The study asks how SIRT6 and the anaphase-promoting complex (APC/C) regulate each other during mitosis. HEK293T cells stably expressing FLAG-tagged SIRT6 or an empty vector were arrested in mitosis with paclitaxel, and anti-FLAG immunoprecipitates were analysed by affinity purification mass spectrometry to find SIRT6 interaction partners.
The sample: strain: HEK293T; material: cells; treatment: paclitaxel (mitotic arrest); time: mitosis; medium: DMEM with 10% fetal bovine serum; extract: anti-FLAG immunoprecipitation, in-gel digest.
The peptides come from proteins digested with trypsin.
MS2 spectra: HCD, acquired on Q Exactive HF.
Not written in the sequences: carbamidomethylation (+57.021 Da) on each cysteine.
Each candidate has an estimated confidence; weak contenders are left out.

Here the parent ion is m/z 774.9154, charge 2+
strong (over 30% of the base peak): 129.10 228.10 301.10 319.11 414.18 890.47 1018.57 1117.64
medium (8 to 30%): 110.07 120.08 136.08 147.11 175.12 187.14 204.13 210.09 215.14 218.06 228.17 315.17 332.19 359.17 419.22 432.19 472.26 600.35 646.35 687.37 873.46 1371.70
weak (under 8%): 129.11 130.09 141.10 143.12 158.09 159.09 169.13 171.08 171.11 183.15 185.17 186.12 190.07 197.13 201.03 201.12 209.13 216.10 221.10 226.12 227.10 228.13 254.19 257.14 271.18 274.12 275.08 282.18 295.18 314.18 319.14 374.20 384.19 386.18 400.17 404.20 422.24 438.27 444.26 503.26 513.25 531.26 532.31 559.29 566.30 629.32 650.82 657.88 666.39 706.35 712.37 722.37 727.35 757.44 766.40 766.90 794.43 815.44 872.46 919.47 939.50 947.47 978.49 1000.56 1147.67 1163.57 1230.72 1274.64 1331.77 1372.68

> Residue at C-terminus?
K, lysine.

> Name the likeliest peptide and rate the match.
GCTIVKPFNLSQGK (very high, 99%)

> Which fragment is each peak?
120.08 (imm(F)); 129.10 (y1-H2O); 130.09 (y1-NH3); 147.11 (y1); 186.12 (y2-H2O); 187.14 (int TI-CO); 190.07 (a2); 197.13 (int TI-H2O); 201.12 (int LS); 204.13 (y2); 215.14 (int TI); 216.10 (int SQ); 218.06 (b2); 228.13 (int NL); 228.17 (int VK); 301.10 (b3-H2O); 315.17 (y3-NH3); 319.11 (b3); 332.19 (y3); 359.17 (int PFN); 404.20 (a4); 414.18 (b4-H2O); 419.22 (y4); 432.19 (b4); 472.26 (int PFNL); 503.26 (a5); 513.25 (b5-H2O); 531.26 (b5); 532.31 (y5); 559.29 (int PFNLS); 629.32 (y6-NH3); 646.35 (y6); 657.88 (y12-NH3²⁺); 666.39 (y12²⁺); 766.40 (prec-NH3²⁺); 872.46 (y8-H2O); 890.47 (y8); 1000.56 (y9-H2O); 1018.57 (y9); 1117.64 (y10); 1230.72 (y11); 1331.77 (y12)

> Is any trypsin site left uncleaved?
The peptide contains none.